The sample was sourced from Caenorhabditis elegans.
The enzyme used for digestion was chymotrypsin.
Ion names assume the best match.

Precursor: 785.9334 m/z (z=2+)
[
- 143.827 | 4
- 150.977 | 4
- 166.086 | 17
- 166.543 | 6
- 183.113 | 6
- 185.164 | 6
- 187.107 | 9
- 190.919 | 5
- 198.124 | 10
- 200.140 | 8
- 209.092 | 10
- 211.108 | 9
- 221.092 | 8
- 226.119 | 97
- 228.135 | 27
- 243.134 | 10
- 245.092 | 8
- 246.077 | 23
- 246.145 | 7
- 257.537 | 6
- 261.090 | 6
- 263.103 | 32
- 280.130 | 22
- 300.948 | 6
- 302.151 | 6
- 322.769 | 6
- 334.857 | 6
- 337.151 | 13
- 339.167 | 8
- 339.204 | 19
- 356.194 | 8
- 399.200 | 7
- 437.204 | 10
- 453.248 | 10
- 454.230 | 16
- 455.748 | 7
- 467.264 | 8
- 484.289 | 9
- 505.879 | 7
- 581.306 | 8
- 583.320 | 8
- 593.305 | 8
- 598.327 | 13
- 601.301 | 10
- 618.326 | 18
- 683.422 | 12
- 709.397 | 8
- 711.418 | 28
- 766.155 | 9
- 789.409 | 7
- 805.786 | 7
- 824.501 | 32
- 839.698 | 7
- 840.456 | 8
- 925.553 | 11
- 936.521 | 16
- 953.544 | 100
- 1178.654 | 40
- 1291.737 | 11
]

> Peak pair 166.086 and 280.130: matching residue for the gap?
The separation is 114.044, consistent with asparagine (N) at residue mass 114.043.

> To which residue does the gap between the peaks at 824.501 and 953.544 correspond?
Spacing 129.043 -> glutamate (E), residue mass 129.043.

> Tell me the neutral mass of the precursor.
Multiplying (m/z − 1.00728) by 2 gives a neutral mass of 1569.852 Da.

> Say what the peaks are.
y1 +F: 166.086
y2 +N: 280.130
y5 +PQI: 618.326
b2 +KA: 200.140
b5 +GVQ: 484.289
b6 +N: 598.327
b7 +I: 711.418
b8 +L: 824.501
b9 +E: 953.544
b11 +PQ: 1178.654
b12 +I: 1291.737
y2-NH3: 263.103
y5-NH3: 601.301
b2-NH3: 183.113
b4-NH3: 339.204
b5-NH3: 467.264
b6-NH3: 581.306
b9-NH3: 936.521
a7: 683.422
a9: 925.553
internal PQ-CO: 198.124
internal PQ: 226.119
internal VQ: 228.135
internal LE: 243.134
internal QNI: 356.194
internal GVQN: 399.200
internal PQIN: 453.248

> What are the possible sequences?
KAGVQNILEPQINF
Certainty: 0.99

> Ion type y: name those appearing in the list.
y1, y2 and y5.

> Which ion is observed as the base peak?
At m/z 953.544 the ion is b9, which denotes the first 9 residues (KAGVQNILE), charge 1+.

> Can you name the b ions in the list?
b2, b5, b6, b7, b8, b9, b11 and b12.